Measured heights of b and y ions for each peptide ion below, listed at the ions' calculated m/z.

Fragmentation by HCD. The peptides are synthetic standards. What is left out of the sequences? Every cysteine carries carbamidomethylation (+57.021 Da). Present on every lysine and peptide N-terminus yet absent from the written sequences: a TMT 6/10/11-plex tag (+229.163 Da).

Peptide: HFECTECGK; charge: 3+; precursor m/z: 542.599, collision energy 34
1) m=217.152 i=1 "y2++"
2) m=257.652 i=6 "b2++"
3) m=297.168 i=21 "y3++"
4) m=322.174 i=52 "b3++"
5) m=367.229 i=37 "b1"
6) m=376.276 i=18 "y1"
7) m=402.189 i=38 "b4++"
8) m=433.297 i=96 "y2"
9) m=452.713 i=9 "b5++"
10) m=492.228 i=2 "y6++"
11) m=514.298 i=20 "b2"
12) m=517.234 i=8 "b6++"
13) m=593.328 i=100 "y3"
14) m=643.340 i=48 "b3"
15) m=722.370 i=26 "y4"
16) m=803.371 i=11 "b4"
17) m=823.418 i=10 "y5"
18) m=904.418 i=5 "b5"
19) m=983.449 i=2 "y6"
20) m=1033.461 i=8 "b6"

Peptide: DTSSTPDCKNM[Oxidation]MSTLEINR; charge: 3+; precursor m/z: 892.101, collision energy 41
1) m=175.119 i=100 "y1"
2) m=289.162 i=24 "y2"
3) m=345.197 i=96 "b1"
4) m=402.246 i=70 "y3"
5) m=446.245 i=42 "b2"
6) m=531.289 i=16 "y4"
7) m=533.277 i=61 "b3"
8) m=620.309 i=76 "b4"
9) m=644.373 i=19 "y5"
10) m=721.357 i=93 "b5"
11) m=725.866 i=29 "b9++"
12) m=745.420 i=36 "y6"
13) m=782.888 i=33 "b10++"
14) m=832.452 i=34 "y7"
15) m=871.433 i=35 "y12++"
16) m=933.436 i=80 "b7"
17) m=963.493 i=28 "y8"

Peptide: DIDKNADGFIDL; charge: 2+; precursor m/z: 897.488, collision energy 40
1) m=132.102 i=3 "y1"
2) m=247.129 i=7 "y2"
3) m=345.197 i=61 "b1"
4) m=458.281 i=14 "b2"
5) m=558.327 i=10 "b6++"
6) m=573.308 i=63 "b3"
7) m=615.840 i=100 "b7++"
8) m=644.351 i=56 "b8++"
9) m=717.885 i=17 "b9++"
10) m=774.427 i=5 "b10++"
11) m=831.941 i=7 "b11++"
12) m=1044.609 i=3 "b5"
13) m=1221.668 i=2 "y9"
14) m=1230.673 i=3 "b7"
15) m=1287.694 i=2 "b8"

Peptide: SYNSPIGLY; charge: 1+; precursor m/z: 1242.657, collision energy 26
1) m=317.202 i=5 "b1"
2) m=480.266 i=10 "b2"
3) m=562.324 i=11 "y5"
4) m=594.308 i=24 "b3"
5) m=649.356 i=5 "y6"
6) m=681.341 i=74 "b4"
7) m=763.398 i=1 "y7"
8) m=778.393 i=4 "b5"
9) m=891.477 i=52 "b6"
10) m=926.462 i=2 "y8"
11) m=948.499 i=42 "b7"
12) m=1061.583 i=100 "b8"

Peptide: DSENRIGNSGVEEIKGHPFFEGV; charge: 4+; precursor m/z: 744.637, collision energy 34
1) m=118.086 i=3 "y1"
2) m=175.108 i=3 "y2"
3) m=304.150 i=2 "y3"
4) m=345.197 i=9 "b1"
5) m=416.212 i=4 "b5++"
6) m=432.229 i=2 "b2"
7) m=451.219 i=3 "y4"
8) m=558.286 i=3 "b8++"
9) m=561.272 i=9 "b3"
10) m=601.802 i=2 "b9++"
11) m=630.312 i=12 "b10++"
12) m=675.315 i=2 "b4"
13) m=679.847 i=9 "b11++"
14) m=695.340 i=13 "y6"
15) m=696.376 i=31 "b15+++"
16) m=715.383 i=72 "b16+++"
17) m=715.711 i=57 "y18+++"
18) m=744.906 i=65 "y11++"
19) m=761.069 i=100 "b17+++"
20) m=793.420 i=2 "b18+++"
21) m=805.759 i=1 "y20+++"
22) m=808.889 i=16 "b13++"
23) m=842.443 i=4 "b19+++"
24) m=865.431 i=3 "b14++"
25) m=891.466 i=2 "b20+++"
26) m=934.480 i=2 "b21+++"
27) m=1072.571 i=2 "b16++"
28) m=1073.062 i=2 "y18++"

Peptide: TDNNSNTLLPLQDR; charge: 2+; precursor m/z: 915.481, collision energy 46
1) m=175.119 i=100 "y1"
2) m=290.146 i=10 "y2"
3) m=331.218 i=24 "b1"
4) m=418.204 i=6 "y3"
5) m=446.245 i=67 "b2"
6) m=531.289 i=3 "y4"
7) m=560.288 i=29 "b3"
8) m=628.341 i=31 "y5"
9) m=674.331 i=31 "b4"
10) m=741.425 i=8 "y6"
11) m=761.363 i=21 "b5"
12) m=854.509 i=5 "y7"
13) m=875.406 i=37 "b6"
14) m=955.557 i=2 "y8"
15) m=976.453 i=15 "b7"
16) m=1069.600 i=2 "y9"
17) m=1089.537 i=4 "b8"
18) m=1156.632 i=1 "y10"
19) m=1384.718 i=2 "y12"

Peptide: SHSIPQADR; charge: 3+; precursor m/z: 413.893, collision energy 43
1) m=175.119 i=96 "y1"
2) m=227.634 i=77 "b2++"
3) m=271.150 i=31 "b3++"
4) m=290.146 i=7 "y2"
5) m=293.651 i=10 "y5++"
6) m=317.202 i=77 "b1"
7) m=361.183 i=34 "y3"
8) m=454.261 i=100 "b2"
9) m=489.242 i=45 "y4"
10) m=541.293 i=52 "b3"
11) m=586.294 i=79 "y5"
12) m=654.377 i=2 "b4"

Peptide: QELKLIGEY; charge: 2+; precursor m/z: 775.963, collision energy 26
1) m=182.081 i=1 "y1"
2) m=358.229 i=11 "b1"
3) m=479.310 i=15 "b4++"
4) m=487.271 i=12 "b2"
5) m=535.852 i=34 "b5++"
6) m=592.394 i=100 "b6++"
7) m=594.313 i=1 "y5"
8) m=600.355 i=7 "b3"
9) m=620.905 i=20 "b7++"
10) m=685.426 i=83 "b8++"
11) m=951.571 i=4 "y6"
12) m=957.613 i=3 "b4"
13) m=1064.655 i=7 "y7"
14) m=1070.697 i=2 "b5"
15) m=1193.698 i=6 "y8"

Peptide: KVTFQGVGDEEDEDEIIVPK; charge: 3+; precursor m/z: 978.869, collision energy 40
1) m=237.168 i=1 "y2++"
2) m=294.218 i=4 "b1++"
3) m=343.752 i=3 "b2++"
4) m=376.276 i=25 "y1"
5) m=394.276 i=10 "b3++"
6) m=467.810 i=8 "b4++"
7) m=473.328 i=100 "y2"
8) m=531.839 i=15 "b5++"
9) m=560.350 i=19 "b6++"
10) m=572.397 i=14 "y3"
11) m=587.428 i=15 "b1"
12) m=609.884 i=8 "b7++"
13) m=638.395 i=3 "b8++"
14) m=685.481 i=5 "y4"
15) m=686.497 i=8 "b2"
16) m=695.908 i=16 "b9++"
17) m=760.430 i=3 "b10++"
18) m=787.544 i=7 "b3"
19) m=824.951 i=2 "b11++"
20) m=882.464 i=6 "b12++"
21) m=934.613 i=5 "b4"
22) m=946.986 i=1 "b13++"
23) m=1004.499 i=6 "b14++"
24) m=1062.671 i=7 "b5"
25) m=1119.693 i=6 "b6"
26) m=1218.761 i=3 "b7"
27) m=1390.809 i=2 "b9"